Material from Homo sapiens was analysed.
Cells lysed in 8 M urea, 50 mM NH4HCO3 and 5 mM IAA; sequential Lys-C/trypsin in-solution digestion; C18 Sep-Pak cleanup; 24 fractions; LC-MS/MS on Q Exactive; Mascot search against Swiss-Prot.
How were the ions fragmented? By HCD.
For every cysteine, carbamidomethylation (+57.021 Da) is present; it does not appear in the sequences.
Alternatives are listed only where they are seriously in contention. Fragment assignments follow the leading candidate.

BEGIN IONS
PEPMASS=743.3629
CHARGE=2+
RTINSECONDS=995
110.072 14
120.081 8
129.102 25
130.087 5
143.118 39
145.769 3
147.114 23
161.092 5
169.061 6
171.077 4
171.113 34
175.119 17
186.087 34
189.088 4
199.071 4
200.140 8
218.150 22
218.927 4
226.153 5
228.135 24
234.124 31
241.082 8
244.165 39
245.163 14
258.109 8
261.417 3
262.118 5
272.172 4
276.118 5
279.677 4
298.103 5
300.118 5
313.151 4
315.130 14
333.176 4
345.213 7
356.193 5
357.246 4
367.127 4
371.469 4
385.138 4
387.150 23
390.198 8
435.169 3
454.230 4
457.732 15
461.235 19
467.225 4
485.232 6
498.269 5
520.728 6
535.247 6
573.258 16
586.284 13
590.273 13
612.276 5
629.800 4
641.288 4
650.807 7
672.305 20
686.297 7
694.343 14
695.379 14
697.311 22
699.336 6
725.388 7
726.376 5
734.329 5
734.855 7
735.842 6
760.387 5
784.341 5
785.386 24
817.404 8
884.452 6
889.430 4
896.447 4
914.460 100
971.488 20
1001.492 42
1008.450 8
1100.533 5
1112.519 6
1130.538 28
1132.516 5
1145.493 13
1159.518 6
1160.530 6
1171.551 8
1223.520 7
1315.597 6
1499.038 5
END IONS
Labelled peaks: 147.114 y1 +K, 218.150 y2 +A, 333.176 y3 +N(deam), 390.198 y4 +G, 461.235 y5 +A, 590.273 y6 +E, 760.387 y8 +GL, 817.404 y9 +G, 914.460 y10 +P, 457.732 y10++, 1001.492 y11 +S, 1130.538 y12 +E, 629.800 y13++ +Q, 1315.597 y14 +G, 171.113 b2 +AV, 228.135 b3 +G, 356.193 b4 +Q, 485.232 b5 +E, 896.447 b10, 129.102 y1-H2O, 130.087 y1-NH3, 573.258 y6-NH3, 1112.519 y12-H2O, 699.336 y15-NH3++, 467.225 b5-H2O, 143.118 a2, 200.140 a3, 734.855 prec-NH3++, 186.087 internal-GQ, 258.109 internal-QE, 315.130 internal-GQE, 454.230 internal-PGGLE
Suggested sequence: AVGQESPGGLEAGN(deam)AK
Probability correct: 0.99
Modified residues: deamidation on N14 | Molecular formula: C61H100N18O25 | Theoretical neutral mass: 1484.7107 Da | Share of listed intensity explained: 51% | Backbone bonds with an ion: 13 of 15 | From protein: Sister chromatid cohesion protein PDS5 homolog A (PDS5A, Q29RF7) | Location: 1300-1315 | Taxon: Homo sapiens | Precursor neutral mass: 1484.711 Da | Residues whose order the peaks leave open: A1-V2, G9-L10